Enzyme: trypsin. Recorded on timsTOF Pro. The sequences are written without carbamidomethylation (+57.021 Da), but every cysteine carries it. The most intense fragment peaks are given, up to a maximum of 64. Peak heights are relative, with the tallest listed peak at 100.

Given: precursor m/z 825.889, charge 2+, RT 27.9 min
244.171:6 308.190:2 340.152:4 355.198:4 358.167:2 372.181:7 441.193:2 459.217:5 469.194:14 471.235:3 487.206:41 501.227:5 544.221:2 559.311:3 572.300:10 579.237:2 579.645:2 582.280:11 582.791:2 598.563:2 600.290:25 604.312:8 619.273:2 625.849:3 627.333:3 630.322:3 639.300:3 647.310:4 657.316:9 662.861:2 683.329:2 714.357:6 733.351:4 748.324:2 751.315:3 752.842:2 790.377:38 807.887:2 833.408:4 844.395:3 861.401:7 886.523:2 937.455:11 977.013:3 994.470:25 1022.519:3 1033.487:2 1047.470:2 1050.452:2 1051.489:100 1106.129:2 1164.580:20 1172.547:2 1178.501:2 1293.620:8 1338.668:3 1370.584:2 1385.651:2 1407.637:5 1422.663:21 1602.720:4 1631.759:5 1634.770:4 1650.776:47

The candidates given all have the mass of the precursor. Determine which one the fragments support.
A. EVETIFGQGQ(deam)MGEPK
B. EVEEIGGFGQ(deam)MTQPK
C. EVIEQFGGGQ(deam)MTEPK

Best fit: B

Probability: 0.98
Identified fragments: b3-H2O at 340.152; y3-NH3 at 355.198; b3 at 358.167; internal-EEI at 372.181; b4-H2O at 469.194; b4 at 487.206; b5-H2O at 582.280; y11^2+ at 582.791; b5 at 600.290; y5 at 604.312; b6-H2O at 639.300; y12^2+ at 647.310; b6 at 657.316; y6 at 733.351; y14-NH3^2+ at 752.842; y7 at 790.377; a8 at 833.408; b8 at 861.401; y8 at 937.455; y9 at 994.470; y10-H2O at 1033.487; b10 at 1047.470; y10 at 1051.489; y11 at 1164.580; b11 at 1178.501; y12 at 1293.620; b13 at 1407.637; y13 at 1422.663; parent at 1650.776